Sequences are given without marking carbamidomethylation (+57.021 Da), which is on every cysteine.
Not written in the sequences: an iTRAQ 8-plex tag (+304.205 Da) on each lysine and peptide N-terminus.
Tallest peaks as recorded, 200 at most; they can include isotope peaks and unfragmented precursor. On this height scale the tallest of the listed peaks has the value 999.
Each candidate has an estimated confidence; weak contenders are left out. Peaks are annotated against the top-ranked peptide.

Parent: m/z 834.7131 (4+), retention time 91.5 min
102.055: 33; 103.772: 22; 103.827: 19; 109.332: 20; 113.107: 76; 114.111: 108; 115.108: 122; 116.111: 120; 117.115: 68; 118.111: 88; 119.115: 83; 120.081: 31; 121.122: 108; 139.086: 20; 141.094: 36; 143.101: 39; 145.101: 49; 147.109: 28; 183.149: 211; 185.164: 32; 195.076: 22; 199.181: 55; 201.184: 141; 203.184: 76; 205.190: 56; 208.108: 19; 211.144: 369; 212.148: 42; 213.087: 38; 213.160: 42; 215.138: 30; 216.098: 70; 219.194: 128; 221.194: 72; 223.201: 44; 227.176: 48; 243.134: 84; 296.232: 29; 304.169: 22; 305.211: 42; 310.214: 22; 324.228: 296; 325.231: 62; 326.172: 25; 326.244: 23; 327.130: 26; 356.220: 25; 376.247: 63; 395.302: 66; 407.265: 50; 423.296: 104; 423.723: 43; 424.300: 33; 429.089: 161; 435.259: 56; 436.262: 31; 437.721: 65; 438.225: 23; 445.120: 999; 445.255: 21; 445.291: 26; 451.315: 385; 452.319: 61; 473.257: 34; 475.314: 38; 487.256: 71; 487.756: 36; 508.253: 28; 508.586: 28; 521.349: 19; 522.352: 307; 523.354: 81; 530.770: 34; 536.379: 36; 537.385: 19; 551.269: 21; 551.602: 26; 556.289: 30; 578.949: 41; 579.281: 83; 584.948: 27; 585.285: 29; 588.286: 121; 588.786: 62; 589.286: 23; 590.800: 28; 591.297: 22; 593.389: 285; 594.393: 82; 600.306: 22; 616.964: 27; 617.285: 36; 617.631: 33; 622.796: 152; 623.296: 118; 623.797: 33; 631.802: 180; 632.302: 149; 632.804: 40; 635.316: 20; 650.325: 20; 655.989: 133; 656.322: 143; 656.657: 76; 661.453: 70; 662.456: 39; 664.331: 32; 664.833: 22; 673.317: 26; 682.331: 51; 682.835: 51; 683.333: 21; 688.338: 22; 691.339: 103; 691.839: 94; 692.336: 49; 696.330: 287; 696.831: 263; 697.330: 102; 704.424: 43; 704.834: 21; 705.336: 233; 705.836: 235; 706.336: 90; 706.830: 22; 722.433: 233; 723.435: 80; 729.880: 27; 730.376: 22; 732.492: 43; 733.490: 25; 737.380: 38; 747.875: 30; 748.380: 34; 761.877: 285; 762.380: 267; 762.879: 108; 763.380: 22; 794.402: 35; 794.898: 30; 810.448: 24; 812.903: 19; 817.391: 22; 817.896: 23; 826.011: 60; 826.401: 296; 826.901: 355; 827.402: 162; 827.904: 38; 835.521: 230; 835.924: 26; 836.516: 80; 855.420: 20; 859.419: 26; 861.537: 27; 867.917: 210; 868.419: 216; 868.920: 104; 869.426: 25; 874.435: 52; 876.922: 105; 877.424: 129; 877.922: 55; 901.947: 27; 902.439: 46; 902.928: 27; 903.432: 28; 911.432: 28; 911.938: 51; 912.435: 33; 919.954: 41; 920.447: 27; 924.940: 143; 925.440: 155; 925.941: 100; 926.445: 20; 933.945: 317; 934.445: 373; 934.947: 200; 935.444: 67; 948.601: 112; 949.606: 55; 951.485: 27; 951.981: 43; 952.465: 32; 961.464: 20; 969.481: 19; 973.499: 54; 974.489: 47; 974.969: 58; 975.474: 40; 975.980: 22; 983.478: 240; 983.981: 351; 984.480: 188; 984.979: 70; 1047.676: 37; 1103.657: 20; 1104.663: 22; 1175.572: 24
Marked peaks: y1 at 451.315, y2 at 522.352, y3 at 593.389, y4 at 722.433, y6 at 948.601, y7 at 1047.676, b1 at 376.247, b2 at 475.314, b4 at 737.380, b5 at 874.435, b5++ at 437.721, b6 at 973.499, b6++ at 487.256, b7++ at 530.770, b8 at 1175.572, b8++ at 588.286, b9++ at 631.802, b10++ at 705.336, b11++ at 761.877, b12++ at 826.401, b13++ at 876.922, b14++ at 933.945, b15++ at 983.478, y4-H2O at 704.424, b5-CH4SO at 810.448, b8-H2O++ at 579.281, b9-H2O++ at 622.796, b10-H2O++ at 696.330, b12-H2O++ at 817.391, b13-H2O++ at 867.917, b14-H2O++ at 924.940, b15-NH3++ at 974.969, internal PL-CO at 183.149, internal LV-CO at 185.164, internal LL-CO at 199.181, internal PL at 211.144, internal LV at 213.160, internal LE-CO at 215.138, internal TN at 216.098, internal LL at 227.176, internal LE at 243.134, internal VPL at 310.214, internal PLL at 324.228, internal LLV at 326.244, internal LIE at 356.220, internal VPLL at 423.296, internal PLLVL at 536.379, imm E at 102.055, cleaved tag at 305.211, reporter at 113.107, reporter at 114.111, reporter at 115.108, reporter at 116.111, reporter at 117.115, reporter at 118.111, reporter at 119.115, reporter at 121.122, internal PL isotope at 212.148, internal PLL isotope at 325.231, internal VPLL isotope at 424.300, b5++ isotope at 438.225, y1 isotope at 452.319, b6++ isotope at 487.756, y2 isotope at 523.354, internal PLLVL isotope at 537.385, b8++ isotope at 588.786, b8++ 2nd isotope at 589.286, y3 isotope at 594.393, b9-H2O++ isotope at 623.296, b9-H2O++ 2nd isotope at 623.797, b9++ isotope at 632.302, b9++ 2nd isotope at 632.804, b10-H2O++ isotope at 696.831, b10-H2O++ 2nd isotope at 697.330, b10++ isotope at 705.836, b10++ 2nd isotope at 706.336, b10++ 3rd isotope at 706.830, y4 isotope at 723.435, b11++ isotope at 762.380, b11++ 2nd isotope at 762.879, b11++ 3rd isotope at 763.380, b12-H2O++ isotope at 817.896, b12++ isotope at 826.901, b12++ 2nd isotope at 827.402, b12++ 3rd isotope at 827.904, b13-H2O++ isotope at 868.419, b13-H2O++ 2nd isotope at 868.920, b13-H2O++ 3rd isotope at 869.426, b13++ isotope at 877.424, b13++ 2nd isotope at 877.922, b14-H2O++ isotope at 925.440, b14-H2O++ 2nd isotope at 925.941, b14-H2O++ 3rd isotope at 926.445, b14++ isotope at 934.445, b14++ 2nd isotope at 934.947, b14++ 3rd isotope at 935.444, y6 isotope at 949.606, b6 isotope at 974.489, b15-NH3++ isotope at 975.474, b15-NH3++ 2nd isotope at 975.980, b15++ isotope at 983.981, b15++ 2nd isotope at 984.480, b15++ 3rd isotope at 984.979
Candidate: AVM[+15.9949]DHVSDSFLETNVPLLVLIEAAK
Probability correct: 99%
Next best: n/a
PTMs: oxidation on M3
Chemical formula: C136[13C]14H247N35[15N]2O45S
Error: -2.2 ppm
Matched intensity: 70%
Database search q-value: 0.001
From protein: Catenin alpha-1 (Ctnna1, Q5U302)
Residues: 401-425
Observed mass: 3334.823 Da
Residues whose order the peaks leave open: M3-D4, P16-L18

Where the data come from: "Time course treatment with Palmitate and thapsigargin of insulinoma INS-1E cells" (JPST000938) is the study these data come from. The specimen is from Rattus rattus. Sample details: material: INS-1E insulinoma cells; strain: INS-1E. The proteins had been digested by trypsin. Tandem mass spectra were obtained on LTQ Orbitrap Velos by means of HCD fragmentation.